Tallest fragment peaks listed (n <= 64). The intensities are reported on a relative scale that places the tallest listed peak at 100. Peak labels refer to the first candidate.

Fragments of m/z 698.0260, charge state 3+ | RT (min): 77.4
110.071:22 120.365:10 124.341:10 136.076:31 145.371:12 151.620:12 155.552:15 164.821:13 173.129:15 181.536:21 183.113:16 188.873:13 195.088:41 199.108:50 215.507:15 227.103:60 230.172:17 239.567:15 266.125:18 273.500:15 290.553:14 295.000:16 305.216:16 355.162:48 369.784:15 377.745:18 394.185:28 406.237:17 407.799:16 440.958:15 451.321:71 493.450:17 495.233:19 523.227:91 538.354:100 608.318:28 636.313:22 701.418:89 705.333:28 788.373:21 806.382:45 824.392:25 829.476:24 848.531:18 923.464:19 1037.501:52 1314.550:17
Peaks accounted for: y2 at 538.354, b6 at 523.227, y3 at 701.418, y1 at 451.321, int PE at 227.103, b11 at 1037.501, int PE-CO at 199.108, int PEQ at 355.162, b9-H2O at 806.382, b2 at 195.088, Imm-Y at 136.076, b5 at 394.185, a7 at 608.318, b8-H2O at 705.333, b9 at 824.392, y4 at 829.476, Imm-H at 110.071, b7 at 636.313, a6 at 495.233, b10 at 923.464, b3 at 266.125, y4-H2O 2+ at 406.237, cleaved tag at 305.216
Sequence: HGAGAEISTVNPEQYSK(tmtpro) (prob. 0.99)
Modified residues: a TMTpro tag on K17
Elemental formula: C84[13C]7H143N23[15N]2O31
Calculated mass: 2091.0557 Da
Mass error: +0.2 ppm
Share of listed intensity explained: 72%
Backbone bonds with an ion: 12 of 16
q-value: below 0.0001
Measured neutral mass: 2091.056 Da
Order not shown by the fragments: H1-G2, G4-A5, S8-T9, P12-E13

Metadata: Sample origin: Mus musculus. Proteins were cut into peptides with trypsin. Instrument of acquisition: Orbitrap Fusion.